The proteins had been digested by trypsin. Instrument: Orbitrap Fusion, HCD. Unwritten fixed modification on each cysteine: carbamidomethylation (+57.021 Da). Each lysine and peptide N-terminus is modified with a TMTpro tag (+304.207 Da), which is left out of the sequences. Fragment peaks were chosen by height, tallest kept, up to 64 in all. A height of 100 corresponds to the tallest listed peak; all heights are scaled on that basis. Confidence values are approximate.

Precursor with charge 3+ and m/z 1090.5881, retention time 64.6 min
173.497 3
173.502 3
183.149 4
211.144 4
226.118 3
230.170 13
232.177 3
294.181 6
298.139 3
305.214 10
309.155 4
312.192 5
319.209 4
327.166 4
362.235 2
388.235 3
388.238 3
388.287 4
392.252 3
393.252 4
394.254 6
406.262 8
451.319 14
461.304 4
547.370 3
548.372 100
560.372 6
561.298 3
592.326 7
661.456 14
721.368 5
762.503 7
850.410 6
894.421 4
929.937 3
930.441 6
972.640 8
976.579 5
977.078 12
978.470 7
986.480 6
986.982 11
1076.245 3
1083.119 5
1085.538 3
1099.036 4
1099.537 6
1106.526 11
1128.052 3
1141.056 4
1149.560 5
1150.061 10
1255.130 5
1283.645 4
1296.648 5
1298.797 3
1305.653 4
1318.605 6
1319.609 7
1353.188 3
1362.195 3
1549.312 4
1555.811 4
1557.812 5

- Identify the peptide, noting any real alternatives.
  TGEEEQQPDSRPEALPGATPLTLPK
Match confidence: confident, 99%

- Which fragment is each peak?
  y2 548.372
y3 661.456
y1 451.319
y16++ isotope 977.078
b15++ isotope 986.982
b7 1106.526
b19++ isotope 1150.061
tag ion 305.214
y6 972.640
b1 406.262
y4 762.503
b3 592.326
b6 978.470
b9 isotope 1319.609
b9 1318.605
b15++ 986.480
b18++ isotope 1099.537
b14++ isotope 930.441
b5 850.410
int TPL-H2O 294.181
int TPL 312.192
b4 721.368
y16++ 976.579
b19++ 1149.560
b22-NH3++ 1296.648
b19-NH3++ 1141.056
int PGAT 327.166
b18++ 1099.036
int LP-CO 183.149
b13++ 894.421
int LP 211.144
y10 1298.797
b14++ 929.937
int PEA 298.139
b23-NH3++ 1353.188
int QP 226.118

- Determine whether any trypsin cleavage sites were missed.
  No site was missed.

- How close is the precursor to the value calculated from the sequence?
  Expected m/z 1090.5885; deviation -0.4 ppm.

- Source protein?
  Piccolo (presynaptic cytomatrix protein) (Pclo, F1M7V4), residues 1235 to 1259.